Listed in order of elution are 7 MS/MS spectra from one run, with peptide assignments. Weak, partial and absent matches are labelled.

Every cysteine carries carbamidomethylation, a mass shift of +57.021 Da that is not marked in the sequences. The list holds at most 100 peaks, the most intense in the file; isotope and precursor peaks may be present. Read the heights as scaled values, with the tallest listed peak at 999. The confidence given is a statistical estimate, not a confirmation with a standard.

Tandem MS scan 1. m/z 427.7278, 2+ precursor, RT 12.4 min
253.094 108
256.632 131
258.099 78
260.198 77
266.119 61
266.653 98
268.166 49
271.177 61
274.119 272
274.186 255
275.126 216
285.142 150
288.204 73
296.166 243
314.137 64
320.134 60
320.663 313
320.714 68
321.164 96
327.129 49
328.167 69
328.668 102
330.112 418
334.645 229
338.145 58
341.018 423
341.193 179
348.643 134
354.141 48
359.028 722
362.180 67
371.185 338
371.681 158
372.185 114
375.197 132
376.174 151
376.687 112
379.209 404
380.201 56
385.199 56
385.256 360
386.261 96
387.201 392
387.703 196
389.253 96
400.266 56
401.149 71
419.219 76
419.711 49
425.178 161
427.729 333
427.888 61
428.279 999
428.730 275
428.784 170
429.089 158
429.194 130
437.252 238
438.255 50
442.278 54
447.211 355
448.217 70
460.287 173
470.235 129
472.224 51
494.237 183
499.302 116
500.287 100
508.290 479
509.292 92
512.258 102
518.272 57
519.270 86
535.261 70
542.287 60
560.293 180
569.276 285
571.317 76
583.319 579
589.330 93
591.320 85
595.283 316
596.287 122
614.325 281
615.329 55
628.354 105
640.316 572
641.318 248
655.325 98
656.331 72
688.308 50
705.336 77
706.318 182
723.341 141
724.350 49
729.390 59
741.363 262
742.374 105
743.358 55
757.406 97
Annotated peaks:
256.632 → y4^2
268.166 → b3-H2O
285.142 → y5^2
320.134 → internal HAE-H2O
320.663 → y6^2
321.164 → y6^2 iso1
338.145 → internal HAE
362.180 → y7-H2O^2
371.185 → y7^2
375.197 → y3
419.219 → parent-NH3^2
427.729 → parent^2
494.237 → y4-H2O
512.258 → y4
569.276 → y5
640.316 → y6
641.318 → y6 iso1
723.341 → y7-H2O
724.350 → y7-H2O iso1
741.363 → y7
Candidate: LTAGHAER
Probability: 99%
Theoretical neutral mass: 853.4406 Da
Backbone bonds with an ion: 5 of 7
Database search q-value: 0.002
Protein: DUF3445 domain-containing protein (MXAN_7111, Q1CWJ9)
Organism: Myxococcus xanthus

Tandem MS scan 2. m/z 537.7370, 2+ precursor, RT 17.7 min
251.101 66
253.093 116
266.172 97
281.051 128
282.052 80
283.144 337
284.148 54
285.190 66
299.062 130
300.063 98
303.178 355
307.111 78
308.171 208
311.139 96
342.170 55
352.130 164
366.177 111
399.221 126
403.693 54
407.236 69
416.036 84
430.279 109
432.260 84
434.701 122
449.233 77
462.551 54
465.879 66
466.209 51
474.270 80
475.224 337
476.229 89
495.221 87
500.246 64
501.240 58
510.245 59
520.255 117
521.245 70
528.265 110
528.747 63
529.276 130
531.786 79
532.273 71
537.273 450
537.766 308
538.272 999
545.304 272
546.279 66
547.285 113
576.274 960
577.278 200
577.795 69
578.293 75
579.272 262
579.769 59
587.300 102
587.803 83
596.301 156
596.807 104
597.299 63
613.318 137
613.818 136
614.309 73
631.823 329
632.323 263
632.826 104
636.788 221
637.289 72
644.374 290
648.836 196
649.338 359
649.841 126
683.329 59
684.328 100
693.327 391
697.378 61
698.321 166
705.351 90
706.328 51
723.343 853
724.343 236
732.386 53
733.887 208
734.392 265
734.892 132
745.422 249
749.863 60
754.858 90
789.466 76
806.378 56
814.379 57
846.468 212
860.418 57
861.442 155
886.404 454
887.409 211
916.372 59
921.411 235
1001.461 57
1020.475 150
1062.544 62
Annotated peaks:
303.178 → y3
352.130 → b3
434.701 → y8-H2O^2
475.224 → y5
476.229 → y5 iso1
576.274 → y6
577.278 → y6 iso1
723.343 → y7
724.343 → y7 iso1
886.404 → y8
887.409 → y8 iso1
Candidate: GMYFTGDGAR
Probability: 99%
Theoretical neutral mass: 1073.4600 Da
Backbone bonds with an ion: 5 of 9
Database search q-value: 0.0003
Protein: Acetyl-coenzyme A synthetase (acsA, Q1D984)
Organism: Myxococcus xanthus

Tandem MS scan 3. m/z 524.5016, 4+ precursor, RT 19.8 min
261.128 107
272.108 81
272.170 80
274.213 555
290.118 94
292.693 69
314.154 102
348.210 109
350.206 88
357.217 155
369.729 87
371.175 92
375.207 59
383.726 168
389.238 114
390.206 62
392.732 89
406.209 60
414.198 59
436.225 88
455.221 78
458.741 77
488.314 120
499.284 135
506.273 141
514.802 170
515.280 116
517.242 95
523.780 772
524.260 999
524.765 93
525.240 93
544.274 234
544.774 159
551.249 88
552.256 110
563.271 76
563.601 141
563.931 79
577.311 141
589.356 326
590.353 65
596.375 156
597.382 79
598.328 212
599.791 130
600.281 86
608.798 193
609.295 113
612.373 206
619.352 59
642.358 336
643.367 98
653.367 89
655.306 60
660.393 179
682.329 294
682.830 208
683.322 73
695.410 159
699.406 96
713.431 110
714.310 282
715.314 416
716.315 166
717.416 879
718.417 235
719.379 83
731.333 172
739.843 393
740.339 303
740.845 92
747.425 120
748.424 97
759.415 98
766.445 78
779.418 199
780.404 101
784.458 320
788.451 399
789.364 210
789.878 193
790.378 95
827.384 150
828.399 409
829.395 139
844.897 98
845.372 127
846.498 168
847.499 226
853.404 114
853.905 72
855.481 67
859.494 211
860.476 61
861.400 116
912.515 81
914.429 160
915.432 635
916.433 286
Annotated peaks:
272.108 → b3-H2O
290.118 → b3
371.175 → b4-H2O
390.206 → y7^2
455.221 → y12^3
458.741 → y8^2
517.242 → b5
544.274 → y10^2
544.774 → y10^2 iso1
599.791 → y11-H2O^2
600.281 → y11-NH3^2
608.798 → y11^2
609.295 → y11^2 iso1
642.358 → y6
643.367 → y6 iso1
682.329 → y12^2
682.830 → y12^2 iso1
714.310 → b7-NH3
715.314 → b7-NH3 iso1
716.315 → b7-NH3 iso2
731.333 → b7
739.843 → y13^2
740.339 → y13^2 iso1
740.845 → y13^2 iso2
779.418 → y7
789.364 → y14^2
844.897 → y15-NH3^2
853.404 → y15^2
853.905 → y15^2 iso1
Candidate: MGTVQVDFEGNHHGPLEAR via the M+1 peak
Probability: 99%
Theoretical neutral mass: 2092.9749 Da
Backbone bonds with an ion: 10 of 18
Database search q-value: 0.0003
Protein: DUF6484 domain-containing protein (MXAN_1304, Q1DCR2)
Organism: Myxococcus xanthus

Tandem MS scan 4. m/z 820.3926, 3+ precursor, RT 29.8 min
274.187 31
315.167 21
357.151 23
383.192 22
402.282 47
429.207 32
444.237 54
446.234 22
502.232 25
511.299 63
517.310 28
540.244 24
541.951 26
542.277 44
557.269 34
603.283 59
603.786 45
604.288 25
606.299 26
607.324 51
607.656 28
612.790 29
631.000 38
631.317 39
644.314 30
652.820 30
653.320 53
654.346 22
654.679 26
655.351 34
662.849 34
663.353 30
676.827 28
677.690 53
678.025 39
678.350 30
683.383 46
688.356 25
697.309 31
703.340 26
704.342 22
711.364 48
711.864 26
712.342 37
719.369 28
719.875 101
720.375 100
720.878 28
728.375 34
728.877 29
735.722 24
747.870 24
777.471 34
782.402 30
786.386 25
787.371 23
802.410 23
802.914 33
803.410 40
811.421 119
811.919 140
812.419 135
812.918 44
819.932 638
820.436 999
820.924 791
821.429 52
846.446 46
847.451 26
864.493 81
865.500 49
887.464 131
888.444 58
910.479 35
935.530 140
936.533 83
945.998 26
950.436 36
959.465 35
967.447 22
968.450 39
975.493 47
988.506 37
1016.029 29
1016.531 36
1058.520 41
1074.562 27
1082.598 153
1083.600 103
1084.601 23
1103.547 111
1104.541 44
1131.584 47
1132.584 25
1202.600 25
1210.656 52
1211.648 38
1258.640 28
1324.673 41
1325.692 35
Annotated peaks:
383.192 → b4
444.237 → y8^2
606.299 → y5
719.369 → y6
786.386 → y15^2
787.371 → b8
887.464 → y8
967.447 → b10-H2O
968.450 → b10-NH3
988.506 → y9
1103.547 → y10
1104.541 → y10 iso1
1202.600 → y11
Candidate: EGVPFAN(deam)ATPNASVDTPALQEMAK
Probability: 90%
Also possible: EGVPFANATPN(deam)ASVDTPALQEMAK (prob. 5%)
Theoretical neutral mass: 2458.1686 Da
Backbone bonds with an ion: 9 of 23
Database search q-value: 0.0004
Protein: Myo-inositol-1-phosphate synthase (MXAN_0452, Q1DF51)
Organism: Myxococcus xanthus

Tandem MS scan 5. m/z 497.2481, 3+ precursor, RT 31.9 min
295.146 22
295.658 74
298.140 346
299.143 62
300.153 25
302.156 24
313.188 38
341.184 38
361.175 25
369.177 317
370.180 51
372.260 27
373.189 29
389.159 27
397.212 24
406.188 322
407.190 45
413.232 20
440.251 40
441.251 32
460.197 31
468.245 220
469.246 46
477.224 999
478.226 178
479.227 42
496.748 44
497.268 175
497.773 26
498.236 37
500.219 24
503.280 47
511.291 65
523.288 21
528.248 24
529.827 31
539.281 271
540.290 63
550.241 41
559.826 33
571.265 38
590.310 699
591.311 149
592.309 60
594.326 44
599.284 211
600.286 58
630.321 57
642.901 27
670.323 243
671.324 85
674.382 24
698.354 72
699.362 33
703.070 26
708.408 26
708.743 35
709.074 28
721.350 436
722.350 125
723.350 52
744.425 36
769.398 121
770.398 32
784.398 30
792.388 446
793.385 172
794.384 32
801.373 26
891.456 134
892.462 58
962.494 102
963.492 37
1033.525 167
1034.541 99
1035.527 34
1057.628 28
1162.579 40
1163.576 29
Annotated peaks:
295.658 → y5^2
298.140 → internal PEA
299.143 → internal PEA iso1
302.156 → internal VAM
313.188 → internal AAVA
361.175 → y6^2
369.177 → internal PEAA
370.180 → internal PEAA iso1
373.189 → internal AVAM
389.159 → y3-NH3
397.212 → internal VPEA
406.188 → y3
407.190 → y3 iso1
460.197 → y4-NH3
468.245 → internal PEAAV
469.246 → internal PEAAV iso1
477.224 → y4
478.226 → y4 iso1
479.227 → y4 iso2
528.248 → b5
539.281 → internal PEAAVA
540.290 → internal PEAAVA iso1
590.310 → y5
591.311 → y5 iso1
592.309 → y5 iso2
599.284 → b6
600.286 → b6 iso1
630.321 → y12^2
698.354 → b7
699.362 → b7 iso1
721.350 → y6
722.350 → y6 iso1
723.350 → y6 iso2
769.398 → b8
770.398 → b8 iso1
792.388 → y7
793.385 → y7 iso1
794.384 → y7 iso2
891.456 → y8
892.462 → y8 iso1
962.494 → y9
963.492 → y9 iso1
1033.525 → y10
1162.579 → y11
1163.576 → y11 iso1
Candidate: MVPEAAVAMLACAR
Probability: 99%
Theoretical neutral mass: 1488.7251 Da
Backbone bonds with an ion: 10 of 13
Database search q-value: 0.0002
Protein: Acetyl-coenzyme A synthetase (acsA, Q1D984)
Organism: Myxococcus xanthus

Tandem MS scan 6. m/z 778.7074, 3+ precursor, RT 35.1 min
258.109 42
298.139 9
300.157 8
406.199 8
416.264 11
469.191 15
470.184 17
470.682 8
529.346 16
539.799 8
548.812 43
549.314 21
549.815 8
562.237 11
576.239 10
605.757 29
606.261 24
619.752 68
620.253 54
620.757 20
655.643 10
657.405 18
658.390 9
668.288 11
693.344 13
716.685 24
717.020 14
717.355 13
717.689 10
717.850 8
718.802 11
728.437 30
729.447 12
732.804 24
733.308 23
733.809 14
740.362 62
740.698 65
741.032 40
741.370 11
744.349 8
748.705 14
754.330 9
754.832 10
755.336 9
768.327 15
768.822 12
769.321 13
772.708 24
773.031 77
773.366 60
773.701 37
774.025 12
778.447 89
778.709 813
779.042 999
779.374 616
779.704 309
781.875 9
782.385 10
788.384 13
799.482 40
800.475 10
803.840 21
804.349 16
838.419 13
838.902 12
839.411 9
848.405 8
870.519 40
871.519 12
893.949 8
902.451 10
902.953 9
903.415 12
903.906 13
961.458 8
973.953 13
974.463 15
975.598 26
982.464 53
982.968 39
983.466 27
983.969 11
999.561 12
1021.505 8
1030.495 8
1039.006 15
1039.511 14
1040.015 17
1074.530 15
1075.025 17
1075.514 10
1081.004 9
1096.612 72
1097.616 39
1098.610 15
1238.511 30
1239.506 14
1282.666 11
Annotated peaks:
258.109 → b3
298.139 → internal PEA
300.157 → internal LGE
416.264 → y3
529.346 → y4
539.799 → y10-H2O^2
548.812 → y10^2
549.314 → y10^2 iso1
549.815 → y10^2 iso2
657.405 → y5
716.685 → y19^3
717.020 → y19^3 iso1
717.355 → y19^3 iso2
717.689 → y19^3 iso3
728.437 → y6
729.447 → y6 iso1
740.362 → y20^3
740.698 → y20^3 iso1
741.032 → y20^3 iso2
741.370 → y20^3 iso3
772.708 → parent-H2O^3
773.031 → parent-NH3^3
773.366 → parent-NH3^3 iso1
773.701 → parent-NH3^3 iso2
778.709 → parent^3
779.042 → parent^3 iso1
779.374 → parent^3 iso2
779.704 → parent^3 iso3
781.875 → y14^2
799.482 → y7
838.419 → y15^2
870.519 → y8
871.519 → y8 iso1
893.949 → y16-NH3^2
902.451 → y16^2
902.953 → y16^2 iso1
973.953 → y17-NH3^2
974.463 → y17-NH3^2 iso1
982.464 → y17^2
982.968 → y17^2 iso1
983.466 → y17^2 iso2
983.969 → y17^2 iso3
999.561 → y9
1030.495 → y18-NH3^2
1039.006 → y18^2
1039.511 → y18^2 iso1
1040.015 → y18^2 iso2
1074.530 → y19^2
1075.025 → y19^2 iso1
1096.612 → y10
1097.616 → y10 iso1
1098.610 → y10 iso2
1238.511 → b11
1239.506 → b11 iso1
1282.666 → y12
Candidate: DAALCQLELGEPEAAAQLLQR + a calcium ion in place of two protons (+37.947 Da) (site open)
Probability: 90%
Protein: Tetratricopeptide repeat protein (MXAN_3218, Q1D7F6)
Organism: Myxococcus xanthus

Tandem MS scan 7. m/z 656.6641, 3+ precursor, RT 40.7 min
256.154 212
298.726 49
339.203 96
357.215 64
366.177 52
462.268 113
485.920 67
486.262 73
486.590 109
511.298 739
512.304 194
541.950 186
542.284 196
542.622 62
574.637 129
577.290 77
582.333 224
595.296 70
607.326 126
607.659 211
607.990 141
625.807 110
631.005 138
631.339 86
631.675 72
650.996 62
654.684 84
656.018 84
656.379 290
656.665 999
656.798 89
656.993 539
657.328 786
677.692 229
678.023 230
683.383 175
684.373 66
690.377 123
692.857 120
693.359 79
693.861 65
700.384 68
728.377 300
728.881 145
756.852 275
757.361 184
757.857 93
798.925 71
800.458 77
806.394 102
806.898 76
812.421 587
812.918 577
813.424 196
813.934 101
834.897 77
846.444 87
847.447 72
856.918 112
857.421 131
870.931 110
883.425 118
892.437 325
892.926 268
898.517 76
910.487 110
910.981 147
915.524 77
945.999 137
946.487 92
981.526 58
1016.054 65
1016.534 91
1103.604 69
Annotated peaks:
339.203 → b4-H2O
357.215 → b4
462.268 → y4
577.290 → y5
595.296 → y17^3
650.996 → parent-NH3^3
656.665 → parent^3
656.993 → parent^3 iso1
657.328 → parent^3 iso2
690.377 → y6
756.852 → y14^2
806.394 → y15^2
806.898 → y15^2 iso1
856.918 → y16^2
857.421 → y16^2 iso1
883.425 → y17-H2O^2
892.437 → y17^2
Candidate: ALATVPGEVMGTLLDVTSR with a calcium ion in place of two protons (+37.947 Da); the site is not settled
Probability: 40%
Also possible: none of these (prob. 60%)

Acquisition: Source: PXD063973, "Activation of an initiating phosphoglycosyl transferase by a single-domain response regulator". Sample from Myxococcus xanthus DK 1622. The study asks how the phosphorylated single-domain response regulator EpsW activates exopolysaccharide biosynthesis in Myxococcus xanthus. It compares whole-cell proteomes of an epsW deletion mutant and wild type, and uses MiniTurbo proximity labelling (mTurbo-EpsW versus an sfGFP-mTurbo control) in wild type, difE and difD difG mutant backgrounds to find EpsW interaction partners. The sample: strain: DK1622 background; material: cells. Enzyme: trypsin. Recorded with HCD fragmentation (instrument: Orbitrap Exploris 480).